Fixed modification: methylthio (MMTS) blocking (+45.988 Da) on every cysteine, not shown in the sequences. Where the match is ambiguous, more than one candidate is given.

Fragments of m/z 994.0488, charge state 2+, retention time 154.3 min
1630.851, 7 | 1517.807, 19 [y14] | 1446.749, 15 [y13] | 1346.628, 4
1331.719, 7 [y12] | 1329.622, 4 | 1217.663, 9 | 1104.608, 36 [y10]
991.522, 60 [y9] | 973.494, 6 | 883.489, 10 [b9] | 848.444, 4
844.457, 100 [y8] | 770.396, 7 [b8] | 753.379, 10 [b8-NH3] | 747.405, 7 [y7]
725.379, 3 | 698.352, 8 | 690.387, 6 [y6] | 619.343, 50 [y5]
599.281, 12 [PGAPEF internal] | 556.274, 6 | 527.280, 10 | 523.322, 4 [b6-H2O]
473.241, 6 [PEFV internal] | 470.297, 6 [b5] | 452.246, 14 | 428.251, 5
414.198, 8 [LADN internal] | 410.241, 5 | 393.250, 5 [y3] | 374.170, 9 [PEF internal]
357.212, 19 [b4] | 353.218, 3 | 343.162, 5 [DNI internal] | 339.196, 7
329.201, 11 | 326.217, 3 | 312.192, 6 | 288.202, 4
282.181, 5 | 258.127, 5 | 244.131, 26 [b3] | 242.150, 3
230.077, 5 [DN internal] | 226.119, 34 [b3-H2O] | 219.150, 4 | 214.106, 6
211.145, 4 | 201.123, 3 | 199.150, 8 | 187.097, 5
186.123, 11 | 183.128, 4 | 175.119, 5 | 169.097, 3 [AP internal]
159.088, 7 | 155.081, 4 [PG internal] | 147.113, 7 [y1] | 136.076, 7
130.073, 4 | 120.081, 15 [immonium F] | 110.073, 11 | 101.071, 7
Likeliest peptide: GSVLLADNIIFPGAPEFVK
Confidence in the match: high, 99%
Matched intensity: 69%
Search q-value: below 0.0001
Protein: catechol O-methyltransferase (COMT, A0A8V1A5Z7)
Residues: 230-248
Species: Gallus gallus

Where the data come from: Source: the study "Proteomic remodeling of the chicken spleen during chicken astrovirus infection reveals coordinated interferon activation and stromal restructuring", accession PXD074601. This sample is of Gallus gallus origin. Sample conditions: strain: specific-pathogen-free White Leghorn; material: spleen; time: 4 days post-infection. Proteolysis: trypsin. The mass spectrometer was Q Exactive.